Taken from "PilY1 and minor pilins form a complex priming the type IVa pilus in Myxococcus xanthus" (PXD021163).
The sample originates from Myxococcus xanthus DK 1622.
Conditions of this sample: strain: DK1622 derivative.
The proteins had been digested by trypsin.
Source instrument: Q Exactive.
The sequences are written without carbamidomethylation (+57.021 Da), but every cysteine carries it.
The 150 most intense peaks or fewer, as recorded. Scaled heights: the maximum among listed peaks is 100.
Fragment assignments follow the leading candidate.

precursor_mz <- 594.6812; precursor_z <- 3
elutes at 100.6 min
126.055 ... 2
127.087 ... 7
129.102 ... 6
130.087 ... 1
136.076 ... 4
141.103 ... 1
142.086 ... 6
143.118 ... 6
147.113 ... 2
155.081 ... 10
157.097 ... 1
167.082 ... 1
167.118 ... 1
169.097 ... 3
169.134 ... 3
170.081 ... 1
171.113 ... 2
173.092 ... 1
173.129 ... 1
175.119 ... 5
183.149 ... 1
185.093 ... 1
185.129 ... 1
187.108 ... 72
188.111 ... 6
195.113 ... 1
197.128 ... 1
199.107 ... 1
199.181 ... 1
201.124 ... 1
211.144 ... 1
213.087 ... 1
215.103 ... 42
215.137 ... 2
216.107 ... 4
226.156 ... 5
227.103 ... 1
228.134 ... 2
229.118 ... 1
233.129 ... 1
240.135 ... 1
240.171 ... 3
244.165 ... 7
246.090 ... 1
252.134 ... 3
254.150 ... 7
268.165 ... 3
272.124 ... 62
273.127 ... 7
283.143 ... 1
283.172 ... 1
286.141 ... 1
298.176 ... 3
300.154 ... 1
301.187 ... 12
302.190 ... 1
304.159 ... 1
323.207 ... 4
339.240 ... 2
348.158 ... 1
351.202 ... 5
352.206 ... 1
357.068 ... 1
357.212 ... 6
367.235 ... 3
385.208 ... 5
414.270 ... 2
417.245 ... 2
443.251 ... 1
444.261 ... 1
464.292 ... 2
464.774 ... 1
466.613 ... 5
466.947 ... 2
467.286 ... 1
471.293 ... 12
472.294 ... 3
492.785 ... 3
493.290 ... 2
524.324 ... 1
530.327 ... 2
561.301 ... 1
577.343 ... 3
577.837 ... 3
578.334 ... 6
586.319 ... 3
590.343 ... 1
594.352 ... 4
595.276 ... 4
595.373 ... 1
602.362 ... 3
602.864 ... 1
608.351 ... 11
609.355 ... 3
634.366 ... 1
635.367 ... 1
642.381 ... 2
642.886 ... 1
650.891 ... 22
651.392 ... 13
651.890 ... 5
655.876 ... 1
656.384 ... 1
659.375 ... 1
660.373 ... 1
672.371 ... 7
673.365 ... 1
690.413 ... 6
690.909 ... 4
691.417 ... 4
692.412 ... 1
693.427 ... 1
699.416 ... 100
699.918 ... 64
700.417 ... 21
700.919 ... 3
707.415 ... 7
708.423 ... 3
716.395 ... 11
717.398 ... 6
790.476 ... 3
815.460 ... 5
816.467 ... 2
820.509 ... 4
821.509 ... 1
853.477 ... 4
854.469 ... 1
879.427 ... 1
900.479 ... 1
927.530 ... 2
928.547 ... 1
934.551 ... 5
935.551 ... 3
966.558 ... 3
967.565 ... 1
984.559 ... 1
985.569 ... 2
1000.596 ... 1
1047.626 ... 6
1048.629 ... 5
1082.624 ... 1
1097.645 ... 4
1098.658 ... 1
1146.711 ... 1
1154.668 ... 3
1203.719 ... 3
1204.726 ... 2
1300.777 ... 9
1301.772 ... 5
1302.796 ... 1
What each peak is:
147.113: y1
244.165: y2
301.187: y3
414.270: y4
471.293: y5
608.351: y6
707.415: y7
820.509: y8
934.551: y9
1047.626: y10
524.324: y10^2
1203.719: y12
602.362: y12^2
1300.777: y13
650.891: y13^2
699.416: y14^2
215.103: b2
272.124: b3
385.208: b4
129.102: y1-H2O
130.087: y1-NH3
226.156: y2-H2O
642.381: y13-NH3^2
561.301: b6-H2O
187.108: a2
357.212: a4
127.087: internal PG-CO
143.118: internal GL-CO
155.081: internal PG
157.097: internal VG
167.118: internal PP-CO
171.113: internal GL
183.149: internal LP-CO
195.113: internal PP
211.144: internal LP
228.134: internal LN
252.134: internal PPG
254.150: internal PGV
268.165: internal GLP
351.202: internal PPGV
367.235: internal VGLP
188.111: a2 isotope
216.107: b2 isotope
273.127: b3 isotope
302.190: y3 isotope
352.206: internal PPGV isotope
472.294: y5 isotope
602.864: y12^2 isotope
609.355: y6 isotope
642.886: y13-NH3^2 isotope
651.392: y13^2 isotope
651.890: y13^2 2nd isotope
699.918: y14^2 isotope
700.417: y14^2 2nd isotope
700.919: y14^2 3rd isotope
708.423: y7 isotope
821.509: y8 isotope
935.551: y9 isotope
1048.629: y10 isotope
1204.726: y12 isotope
1301.772: y13 isotope
Match: DVGLPPGVLNLVHGLGPK 99%
Elemental formula: C82H136N22O22
Matched intensity: 76%
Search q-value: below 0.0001
Protein match: 2-aminomuconic semialdehyde dehydrogenase (MXAN_0921, Q1DDU1)
Precursor neutral mass: 1781.022 Da
Order not shown by the fragments: D1-V2, G7-V8